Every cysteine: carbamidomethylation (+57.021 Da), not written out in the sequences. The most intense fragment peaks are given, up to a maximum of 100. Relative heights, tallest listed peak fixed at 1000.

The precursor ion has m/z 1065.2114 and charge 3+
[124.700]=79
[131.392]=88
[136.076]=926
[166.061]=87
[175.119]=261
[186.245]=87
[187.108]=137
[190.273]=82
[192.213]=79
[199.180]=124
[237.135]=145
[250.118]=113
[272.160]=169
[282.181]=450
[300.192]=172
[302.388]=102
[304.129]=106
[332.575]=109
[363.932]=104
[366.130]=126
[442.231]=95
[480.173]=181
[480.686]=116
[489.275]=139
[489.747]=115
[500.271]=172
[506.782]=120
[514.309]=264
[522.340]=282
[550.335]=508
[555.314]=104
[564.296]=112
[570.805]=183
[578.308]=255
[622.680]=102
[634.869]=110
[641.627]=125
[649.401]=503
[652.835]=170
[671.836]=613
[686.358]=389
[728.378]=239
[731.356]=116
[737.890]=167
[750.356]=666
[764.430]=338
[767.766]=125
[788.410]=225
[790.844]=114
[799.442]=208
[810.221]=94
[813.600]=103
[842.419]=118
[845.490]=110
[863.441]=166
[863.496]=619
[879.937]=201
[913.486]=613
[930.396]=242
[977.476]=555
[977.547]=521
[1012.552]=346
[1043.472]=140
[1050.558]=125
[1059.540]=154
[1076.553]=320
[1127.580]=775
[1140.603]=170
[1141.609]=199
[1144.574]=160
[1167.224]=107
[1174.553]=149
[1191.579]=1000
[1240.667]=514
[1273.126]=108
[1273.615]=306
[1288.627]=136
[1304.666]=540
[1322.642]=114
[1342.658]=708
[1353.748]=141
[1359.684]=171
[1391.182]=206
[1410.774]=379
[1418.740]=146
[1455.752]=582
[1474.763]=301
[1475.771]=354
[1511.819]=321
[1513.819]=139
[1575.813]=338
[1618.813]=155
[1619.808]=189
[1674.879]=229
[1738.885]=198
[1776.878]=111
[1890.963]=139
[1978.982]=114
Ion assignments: y(1) +R (175.119), y(4) +M[Oxidation]QK (578.308), y(6) +GD (750.356), y(7) +L (863.441), y(8) +N (977.476), y(9) +V (1076.553), y(10) +D (1191.579), y(11) +I (1304.666), y(11)++ (652.835), y(13) +GL (1474.763), y(13)++ (737.890), y(14) +T (1575.813), y(14)++ (788.410), y(15) +Y (1738.885), y(22)++ (1273.126), y(23)++ +V (1322.642), y(24)++ +H (1391.182), b(2) +VS (187.108), b(3) +L (300.192), b(5) +IH (550.335), b(6) +V (649.401), b(7) +D (764.430), b(8) +V (863.496), b(9) +N (977.547), b(9)++ (489.275), b(10) +Y (1140.603), b(10)++ (570.805), b(12) +SD (1342.658), b(12)++ (671.836), b(13) +L (1455.752), b(13)++ (728.378), b(14) +Y (1618.813), b(16) +TG (1776.878), b(19)++ +LID (1059.540), y(4)-CH4SO (514.309), y(6)-CH4SO (686.358), y(7)-CH4SO (799.442), y(8)-CH4SO (913.486), y(9)-CH4SO (1012.552), y(10)-CH4SO (1127.580), y(10)-NH3 (1174.553), y(11)-CH4SO (1240.667), y(12)-CH4SO (1353.748), y(13)-CH4SO (1410.774), y(14)-CH4SO (1511.819), y(15)-CH4SO (1674.879), b(3)-H2O (282.181), b(8)-H2O (845.490), b(16)-H2O++ (879.937), a(5) (522.340), internal HV (237.135), internal TGL (272.160), internal YSD (366.130), internal IDVN (442.231), internal NYSD (480.173), imm(Y) (136.076), b(10) isotope (1141.609), y(13) isotope (1475.771), b(14) isotope (1619.808)
Assignment: VSLIHVDVNYSDLYTGLIDVNLGDM[Oxidation]QKR (confidence 99%)
Modifications: oxidation on M25
Monoisotopic mass: 3192.6125 Da
Precursor mass error: -0.0 ppm
Intensity explained: 80%
Bonds covered: 22 of 27
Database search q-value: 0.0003
Protein match: Universal stress protein A (uspA, P0AED2)
Residues: 34-61
Species: Escherichia coli
Order taken from the database: V1-S2, S11-D12, G23-D24, M25-K27

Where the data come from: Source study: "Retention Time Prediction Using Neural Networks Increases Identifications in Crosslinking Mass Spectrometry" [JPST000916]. In terms of species, the sample is from Escherichia coli. Recorded for this sample: material: Fanconi anaemia monoubiquitin ligase complex; extract: SCX fractionation; fraction: SCX 25 to 28. Protease used: trypsin. Tandem mass spectra were obtained on Q Exactive.